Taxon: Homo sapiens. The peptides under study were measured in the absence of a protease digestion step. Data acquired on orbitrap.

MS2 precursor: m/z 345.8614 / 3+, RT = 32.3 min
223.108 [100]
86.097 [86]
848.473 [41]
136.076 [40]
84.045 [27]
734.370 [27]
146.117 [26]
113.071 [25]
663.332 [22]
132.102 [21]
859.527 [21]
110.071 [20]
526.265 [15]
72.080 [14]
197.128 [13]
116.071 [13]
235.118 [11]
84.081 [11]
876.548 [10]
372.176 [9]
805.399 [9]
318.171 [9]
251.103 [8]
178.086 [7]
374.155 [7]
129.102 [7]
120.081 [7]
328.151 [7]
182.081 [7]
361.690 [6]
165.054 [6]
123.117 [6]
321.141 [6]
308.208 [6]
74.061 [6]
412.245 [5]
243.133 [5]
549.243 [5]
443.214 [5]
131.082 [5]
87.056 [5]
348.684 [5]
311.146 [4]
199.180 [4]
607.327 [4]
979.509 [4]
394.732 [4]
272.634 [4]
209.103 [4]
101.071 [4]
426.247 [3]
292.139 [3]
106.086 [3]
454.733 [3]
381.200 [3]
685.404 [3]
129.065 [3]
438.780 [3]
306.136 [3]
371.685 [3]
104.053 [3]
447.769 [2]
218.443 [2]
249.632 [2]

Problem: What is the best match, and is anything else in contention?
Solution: RPGQSHAAVL
Confidence: high

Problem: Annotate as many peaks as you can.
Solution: 72.080 immonium V, 84.045 immonium Q-NH3, 86.097 immonium L/I, 101.071 immonium Q, 110.071 immonium H, 132.102 y1, 663.332 b6, 734.370 b7, 805.399 b8